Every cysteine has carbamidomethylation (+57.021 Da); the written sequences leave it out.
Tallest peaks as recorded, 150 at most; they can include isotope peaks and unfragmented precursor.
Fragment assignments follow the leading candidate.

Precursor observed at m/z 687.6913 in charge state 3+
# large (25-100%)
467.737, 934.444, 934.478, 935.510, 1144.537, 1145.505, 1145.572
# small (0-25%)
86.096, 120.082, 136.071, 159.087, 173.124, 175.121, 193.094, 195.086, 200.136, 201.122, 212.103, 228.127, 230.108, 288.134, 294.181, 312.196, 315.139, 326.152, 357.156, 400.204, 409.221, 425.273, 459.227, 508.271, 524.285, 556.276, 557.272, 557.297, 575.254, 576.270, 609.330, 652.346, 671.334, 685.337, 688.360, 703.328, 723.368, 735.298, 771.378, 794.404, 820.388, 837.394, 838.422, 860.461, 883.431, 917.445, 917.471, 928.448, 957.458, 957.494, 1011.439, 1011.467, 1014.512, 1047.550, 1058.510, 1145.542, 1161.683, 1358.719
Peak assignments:
86.10: L/I immonium
120.08: F immonium
173.12: a2
175.12: y1
201.12: b2
409.22: y3
425.27: internal PTLL
459.23: y8-NH3^2
467.74: y8^2
524.29: y9^2
557.27: b5-H2O
609.33: y5
685.34: b6-H2O
703.33: b6
723.37: y6
820.39: y7-NH3
883.43: b8-H2O
917.45: y8-NH3
934.48: y8
1014.51: b9
1047.55: y9
1358.72: y12
Sequence: SLSTWQPTLLPNNTVFSR, probability 90%
Modified residues: none | Formula: C93H145N25O28 | Theoretical neutral mass: 2060.0691 Da | Mass error: -8.2 ppm | Explained intensity: 39% | Backbone bonds with an ion: 8 of 17 | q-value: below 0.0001 | Protein match: Zinc finger MYM-type protein 3 (ZMYM3, Q14202) | Location: 1171-1188 | Measured neutral mass: 2060.052 Da

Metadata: This one is from Homo sapiens. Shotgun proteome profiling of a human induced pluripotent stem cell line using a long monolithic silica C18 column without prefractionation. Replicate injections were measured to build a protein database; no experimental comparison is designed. Tryptic peptides from 4 µg cell lysate, injected onto 2 m monolithic silica C18 capillary column (100 µm i.d.), 8 h gradient at 500 nL/min, TripleTOF 5600. Conditions of this sample: material: induced pluripotent stem cells; strain: 32R1-P32. Protease for the digest: trypsin. Run on TripleTOF 5600.